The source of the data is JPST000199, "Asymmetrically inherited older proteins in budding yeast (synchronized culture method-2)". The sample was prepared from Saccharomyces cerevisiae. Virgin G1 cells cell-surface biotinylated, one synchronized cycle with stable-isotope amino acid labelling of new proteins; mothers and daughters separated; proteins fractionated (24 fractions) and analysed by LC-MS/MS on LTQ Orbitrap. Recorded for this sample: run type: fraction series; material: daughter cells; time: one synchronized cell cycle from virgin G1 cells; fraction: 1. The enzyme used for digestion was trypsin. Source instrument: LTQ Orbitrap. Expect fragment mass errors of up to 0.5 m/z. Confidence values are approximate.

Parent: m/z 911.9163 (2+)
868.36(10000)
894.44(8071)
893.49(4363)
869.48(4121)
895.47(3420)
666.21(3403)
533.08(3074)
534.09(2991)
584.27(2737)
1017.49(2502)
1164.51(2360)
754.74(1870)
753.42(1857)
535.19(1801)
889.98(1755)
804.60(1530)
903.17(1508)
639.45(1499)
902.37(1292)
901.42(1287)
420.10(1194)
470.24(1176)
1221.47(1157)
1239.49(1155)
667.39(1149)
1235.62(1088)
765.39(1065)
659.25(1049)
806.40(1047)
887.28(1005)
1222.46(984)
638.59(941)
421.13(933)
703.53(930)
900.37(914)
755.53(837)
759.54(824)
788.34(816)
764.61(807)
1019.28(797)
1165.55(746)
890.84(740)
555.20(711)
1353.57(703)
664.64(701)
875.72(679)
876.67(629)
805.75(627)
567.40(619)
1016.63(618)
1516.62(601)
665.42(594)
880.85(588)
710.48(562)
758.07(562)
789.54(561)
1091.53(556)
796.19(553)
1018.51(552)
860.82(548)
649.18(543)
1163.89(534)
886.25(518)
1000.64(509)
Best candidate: VDEDEAFVNTLNYC[Carbamidomethyl]K[Label:13C(6)], good
Molecular formula: C72[13C]6H117N19O29S | Calculated mass: 1821.8187 Da | Share of listed intensity explained: 19% | Protein match: U1 small nuclear ribonucleoprotein component SNU71 (SNU71, P53207) | Protein's organism: Saccharomyces cerevisiae | Observed mass: 1821.818 Da | Residues the ladder does not order: V1-E5, V8-N9, L11-K15
Fragment matches: 703.53 (y5) | 1017.49 (y8) | 1164.51 (y9) | 1235.62 (y10) | 659.25 (b6) | 806.40 (b7) | 1019.28 (b9) | 900.37 (y7-H2O) | 901.42 (y7-NH3) | 788.34 (b7-H2O) | 887.28 (b8-H2O) | 804.60 (y6 or y13^2) | 903.17 (precursor-H2O^2) | 1018.51 (y8 iso1) | 1165.55 (y9 iso1)